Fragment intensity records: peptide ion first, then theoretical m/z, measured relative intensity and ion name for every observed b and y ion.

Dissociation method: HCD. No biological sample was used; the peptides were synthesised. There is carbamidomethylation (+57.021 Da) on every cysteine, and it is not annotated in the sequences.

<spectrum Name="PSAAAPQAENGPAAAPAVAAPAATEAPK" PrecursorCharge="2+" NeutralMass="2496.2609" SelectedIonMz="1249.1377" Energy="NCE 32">
<mz>147.113 185.092 244.166 256.129 315.203 327.166 398.203 495.256 545.293 623.315 694.352 784.420 823.394 926.494 937.437 1050.540 1121.577 1162.549 1193.652 1233.586 1503.817 1560.838 1674.881</mz>
<int>5 13 25 33 14 27 6 7 11 28 7 100 19 20 9 36 5 8 40 21 4 4 11</int>
<assignment>"y1+" "b2+" "y2+" "b3+" "y3+" "b4+" "b5+" "b6+" "y5+" "b7+" "b8+" "y8+" "b9+" "y10+" "b10+" "y23++" "y25++" "b13+" "y13+" "b14+" "y17+" "y18+" "y19+"</assignment>
</spectrum>

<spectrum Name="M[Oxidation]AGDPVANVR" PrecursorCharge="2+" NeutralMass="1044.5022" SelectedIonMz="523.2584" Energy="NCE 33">
<mz>175.119 219.080 274.187 276.101 328.198 388.230 391.128 459.267 558.336 655.389 770.416 772.329 827.437 898.474</mz>
<int>81 21 2 4 11 3 13 15 7 100 8 1 24 9</int>
<assignment>"y1+" "b2+" "y2+" "b3+" "y6++" "y3+" "b4+" "y4+" "y5+" "y6+" "y7+" "b8+" "y8+" "y9+"</assignment>
</spectrum>

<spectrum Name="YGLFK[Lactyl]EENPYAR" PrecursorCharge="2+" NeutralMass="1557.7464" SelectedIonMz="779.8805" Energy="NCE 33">
<mz>175.119 221.092 246.156 334.176 409.219 481.245 506.272 539.762 613.296 620.315 698.349 749.358 878.400 1078.516 1225.585 1338.669 1395.690</mz>
<int>32 36 10 28 3 8 40 8 10 30 6 46 100 85 58 5 9</int>
<assignment>"y1+" "b2+" "y2+" "b3+" "y3+" "b4+" "y4+" "y8++" "y9++" "y5+" "y11++" "y6+" "y7+" "y8+" "y9+" "y10+" "y11+"</assignment>
</spectrum>

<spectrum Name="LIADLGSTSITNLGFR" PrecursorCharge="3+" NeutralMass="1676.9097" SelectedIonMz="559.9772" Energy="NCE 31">
<mz>175.119 227.175 298.213 322.187 354.195 379.209 413.239 492.293 526.324 583.345 606.336 670.377 707.383 771.425 820.468 858.457 907.500 971.541 1008.547 1095.579 1152.601 1186.631</mz>
<int>40 47 7 2 6 49 13 18 5 12 55 4 100 1 22 5 23 1 10 2 7 1</int>
<assignment>"y1+" "b2+" "b3+" "y2+" "y6++" "y3+" "b4+" "y4+" "b5+" "b6+" "y5+" "b7+" "y6+" "b8+" "y7+" "b9+" "y8+" "b10+" "y9+" "y10+" "y11+" "b12+"</assignment>
</spectrum>

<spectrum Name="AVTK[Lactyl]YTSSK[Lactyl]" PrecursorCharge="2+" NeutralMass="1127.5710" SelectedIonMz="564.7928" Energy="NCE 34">
<mz>171.113 219.134 272.160 306.166 393.198 472.277 494.246 635.340 657.309 736.388 823.420 857.425 910.452</mz>
<int>25 100 5 72 18 9 10 5 4 3 1 1 1</int>
<assignment>"b2+" "y1+" "b3+" "y2+" "y3+" "b4+" "y4+" "b5+" "y5+" "b6+" "b7+" "y6+" "b8+"</assignment>
</spectrum>

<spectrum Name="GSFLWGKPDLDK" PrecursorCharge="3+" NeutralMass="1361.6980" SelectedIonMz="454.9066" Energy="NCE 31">
<mz>145.061 147.113 188.116 262.140 292.129 294.155 358.203 375.224 386.714 405.213 437.235 479.753 490.251 536.295 587.304 591.293 608.803 609.830 715.398 772.420 958.499 1071.583</mz>
<int>31 68 4 25 17 21 6 25 7 4 20 100 11 43 91 1 2 22 8 69 31 1</int>
<assignment>"b2+" "y1+" "y3++" "y2+" "b3+" "y5++" "y6++" "y3+" "y7++" "b4+" "b8++" "y8++" "y4+" "y9++" "y5+" "b5+" "b11++" "y10++" "y6+" "y7+" "y8+" "y9+"</assignment>
</spectrum>

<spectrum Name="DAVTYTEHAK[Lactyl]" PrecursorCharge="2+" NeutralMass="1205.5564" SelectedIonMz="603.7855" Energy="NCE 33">
<mz>110.071 187.071 286.140 387.187 410.695 461.219 510.753 556.273 657.320 820.384 921.431 1020.500</mz>
<int>6 65 18 10 5 10 4 11 34 51 100 16</int>
<assignment>"H immonium" "b2+" "b3+" "b4+" "y6++" "y7++" "y8++" "y4+" "y5+" "y6+" "y7+" "y8+"</assignment>
</spectrum>

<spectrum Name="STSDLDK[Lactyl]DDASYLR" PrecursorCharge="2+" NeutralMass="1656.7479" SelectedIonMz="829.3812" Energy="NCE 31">
<mz>175.119 189.087 288.203 391.146 420.198 451.266 504.230 538.298 609.336 619.257 634.312 724.362 735.341 839.389 1039.505 1154.532 1267.616</mz>
<int>100 10 20 9 4 19 3 2 13 4 6 12 23 24 11 33 12</int>
<assignment>"y1+" "b2+" "y2+" "b4+" "y7++" "y3+" "b5+" "y4+" "y5+" "b6+" "y10++" "y6+" "y12++" "y7+" "y8+" "y9+" "y10+"</assignment>
</spectrum>

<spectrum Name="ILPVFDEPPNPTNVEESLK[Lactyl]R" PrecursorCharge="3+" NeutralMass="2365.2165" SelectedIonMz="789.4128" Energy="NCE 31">
<mz>175.119 227.175 324.228 423.297 466.756 488.319 523.777 570.365 574.301 575.351 622.828 679.849 685.392 704.394 728.376 776.902 814.435 833.436 911.487 932.505 1046.548 1122.583 1147.595 1244.648 1320.683 1358.691 1455.744 1552.797</mz>
<int>44 32 11 5 3 16 7 10 1 53 12 4 1 53 3 71 6 100 1 32 83 9 17 44 3 7 3 10</int>
<assignment>"y1+" "b2+" "b3+" "b4+" "y7++" "y3+" "y8++" "b5+" "y9++" "y4+" "y10++" "y11++" "b6+" "y5+" "y12++" "y13++" "b7+" "y6+" "b8+" "y7+" "y8+" "b10+" "y9+" "y10+" "b12+" "y11+" "y12+" "y13+"</assignment>
</spectrum>

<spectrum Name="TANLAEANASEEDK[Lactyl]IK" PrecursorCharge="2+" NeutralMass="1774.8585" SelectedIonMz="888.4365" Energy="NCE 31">
<mz>147.113 173.092 260.197 287.135 400.219 460.313 471.256 575.340 600.299 671.336 704.383 785.379 833.425 856.416 920.457 991.494 1072.491 1105.537 1176.574 1305.617 1316.560 1376.654 1489.738 1603.781</mz>
<int>41 34 10 100 43 20 21 20 5 6 10 3 12 12 45 36 2 62 78 52 1 66 1 6</int>
<assignment>"y1+" "b2+" "y2+" "b3+" "b4+" "y3+" "b5+" "y4+" "b6+" "b7+" "y5+" "b8+" "y6+" "b9+" "y7+" "y8+" "b11+" "y9+" "y10+" "y11+" "b13+" "y12+" "y13+" "y14+"</assignment>
</spectrum>

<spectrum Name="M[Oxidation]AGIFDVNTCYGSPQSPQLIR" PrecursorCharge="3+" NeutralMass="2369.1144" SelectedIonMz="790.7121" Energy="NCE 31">
<mz>175.119 219.080 265.176 288.203 313.703 357.219 389.185 401.287 469.775 513.291 536.254 626.398 651.281 713.430 750.349 810.894 841.489 864.392 917.941 938.542 1025.574 1082.595 1112.047 1245.659 1345.555 1841.783</mz>
<int>100 22 1 24 7 2 20 5 16 9 6 19 11 36 17 8 11 3 1 63 22 61 6 15 1 1</int>
<assignment>"y1+" "b2+" "y4++" "y2+" "y5++" "y6++" "b4+" "y3+" "y8++" "y9++" "b5+" "y5+" "b6+" "y6+" "b7+" "y14++" "y7+" "b8+" "y16++" "y8+" "y9+" "y10+" "y20++" "y11+" "b12+" "b17+"</assignment>
</spectrum>

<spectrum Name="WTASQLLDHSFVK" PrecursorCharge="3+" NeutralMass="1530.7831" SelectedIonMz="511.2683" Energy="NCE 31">
<mz>147.113 197.128 246.181 288.134 309.174 366.687 423.229 446.203 479.771 480.282 543.801 570.278 574.262 587.317 617.341 622.835 673.359 800.430 845.452 958.536 1086.594 1173.626</mz>
<int>100 5 7 16 5 10 6 4 5 19 3 1 5 14 18 16 30 7 33 16 2 9</int>
<assignment>"y1+" "y3++" "y2+" "b2+" "y5++" "y6++" "y7++" "b4+" "y8++" "y4+" "y9++" "b10++" "b5+" "y10++" "y5+" "y11++" "y12++" "b7+" "y7+" "y8+" "y9+" "y10+"</assignment>
</spectrum>

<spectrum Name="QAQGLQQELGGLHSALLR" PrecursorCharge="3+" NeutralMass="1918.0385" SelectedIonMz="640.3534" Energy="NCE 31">
<mz>175.119 200.103 288.203 328.162 348.711 401.287 405.253 433.764 462.275 472.324 498.267 518.817 559.356 583.338 626.326 647.367 696.415 711.397 724.368 754.384 759.887 767.939 796.449 809.499 860.479 866.521 883.427 895.997 923.542 1036.626 1053.532 1165.669</mz>
<int>94 69 27 42 63 18 20 29 83 31 21 74 100 72 6 52 91 46 10 1 2 9 55 11 5 32 4 1 96 16 1 7</int>
<assignment>"y1+" "b2+" "y2+" "b3+" "y6++" "y3+" "y7++" "y8++" "y9++" "y4+" "b5+" "y10++" "y5+" "y11++" "b6+" "y12++" "y6+" "y13++" "b14++" "b7+" "b15++" "y14++" "y15++" "y7+" "y16++" "y8+" "b8+" "y17++" "y9+" "y10+" "b10+" "y11+"</assignment>
</spectrum>

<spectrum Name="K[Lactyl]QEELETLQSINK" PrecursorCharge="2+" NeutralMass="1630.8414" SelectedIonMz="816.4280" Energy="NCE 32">
<mz>147.113 261.156 329.182 374.240 415.201 458.225 461.272 522.266 587.267 589.330 652.341 700.351 702.414 743.375 803.462 930.441 932.505 1043.526 1045.589 1171.584 1174.631 1258.616 1303.674 1371.700 1431.733</mz>
<int>32 29 100 3 22 27 44 2 25 34 5 4 14 12 23 6 29 20 20 2 27 6 37 1 2</int>
<assignment>"y1+" "y2+" "b2+" "y3+" "b6++" "b3+" "y4+" "b8++" "b4+" "y5+" "y11++" "b5+" "y6+" "b12++" "y7+" "b7+" "y8+" "b8+" "y9+" "b9+" "y10+" "b10+" "y11+" "b11+" "y12+"</assignment>
</spectrum>